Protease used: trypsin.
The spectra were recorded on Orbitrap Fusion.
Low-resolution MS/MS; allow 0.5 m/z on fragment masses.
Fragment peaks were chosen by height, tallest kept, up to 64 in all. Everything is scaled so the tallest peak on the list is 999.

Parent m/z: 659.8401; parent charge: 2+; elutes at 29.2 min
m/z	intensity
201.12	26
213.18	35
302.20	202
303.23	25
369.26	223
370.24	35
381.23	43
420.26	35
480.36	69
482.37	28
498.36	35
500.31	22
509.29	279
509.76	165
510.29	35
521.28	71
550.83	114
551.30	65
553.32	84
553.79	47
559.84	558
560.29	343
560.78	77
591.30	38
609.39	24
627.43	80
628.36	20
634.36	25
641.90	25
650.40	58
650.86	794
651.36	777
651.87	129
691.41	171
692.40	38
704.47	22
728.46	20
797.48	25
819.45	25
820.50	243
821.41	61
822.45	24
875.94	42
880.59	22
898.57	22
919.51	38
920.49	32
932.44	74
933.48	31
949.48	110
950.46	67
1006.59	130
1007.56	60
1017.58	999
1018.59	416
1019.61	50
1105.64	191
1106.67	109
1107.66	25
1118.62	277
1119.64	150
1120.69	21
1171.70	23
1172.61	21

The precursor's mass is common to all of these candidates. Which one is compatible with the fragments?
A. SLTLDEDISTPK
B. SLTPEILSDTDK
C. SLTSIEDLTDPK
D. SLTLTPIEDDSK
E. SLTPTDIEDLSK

E (SLTPTDIEDLSK).

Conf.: 99%
Fragment ions: 1017.58 [y(9)]; 650.86 [precursor-H2O(2+)]; 559.84 [y(10)(2+)]; 1018.59 [y(9) 13C]; 509.29 [y(9)(2+)]; 1118.62 [y(10)]; 302.20 [b(3)]; 1119.64 [y(10) 13C]; 550.83 [y(10)-H2O(2+)]; 381.23 [b(4)-H2O]; 591.30 [y(5)]; 482.37 [b(5)-H2O]; 201.12 [b(2)]; 819.45 [y(7)]; 704.47 [y(6)]; 500.31 [b(5)]; 728.46 [b(7)]